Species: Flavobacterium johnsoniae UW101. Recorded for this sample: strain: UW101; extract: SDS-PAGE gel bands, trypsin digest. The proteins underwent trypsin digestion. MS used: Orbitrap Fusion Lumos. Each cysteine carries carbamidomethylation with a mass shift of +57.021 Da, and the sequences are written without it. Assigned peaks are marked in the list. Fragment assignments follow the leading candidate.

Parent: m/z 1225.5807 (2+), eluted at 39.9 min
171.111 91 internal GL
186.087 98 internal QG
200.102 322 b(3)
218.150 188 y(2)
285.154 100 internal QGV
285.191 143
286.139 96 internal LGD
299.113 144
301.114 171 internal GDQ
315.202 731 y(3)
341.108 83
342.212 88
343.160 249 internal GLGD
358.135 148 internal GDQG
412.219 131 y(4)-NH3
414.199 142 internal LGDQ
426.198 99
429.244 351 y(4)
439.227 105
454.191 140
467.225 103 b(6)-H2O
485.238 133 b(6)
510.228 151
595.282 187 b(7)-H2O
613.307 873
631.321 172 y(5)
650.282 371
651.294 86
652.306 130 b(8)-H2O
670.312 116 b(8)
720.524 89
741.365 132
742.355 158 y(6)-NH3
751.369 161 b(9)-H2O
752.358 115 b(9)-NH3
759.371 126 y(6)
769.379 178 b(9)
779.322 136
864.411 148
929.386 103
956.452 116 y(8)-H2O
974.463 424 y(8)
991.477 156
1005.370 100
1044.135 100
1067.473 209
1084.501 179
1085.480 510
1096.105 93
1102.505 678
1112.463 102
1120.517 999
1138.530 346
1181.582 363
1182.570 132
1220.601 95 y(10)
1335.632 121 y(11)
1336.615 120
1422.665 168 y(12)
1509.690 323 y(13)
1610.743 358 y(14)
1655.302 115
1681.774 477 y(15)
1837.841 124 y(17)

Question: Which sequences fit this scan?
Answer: AAGLGDQGVATSSDVFSQQW(ox)NPAK (90%)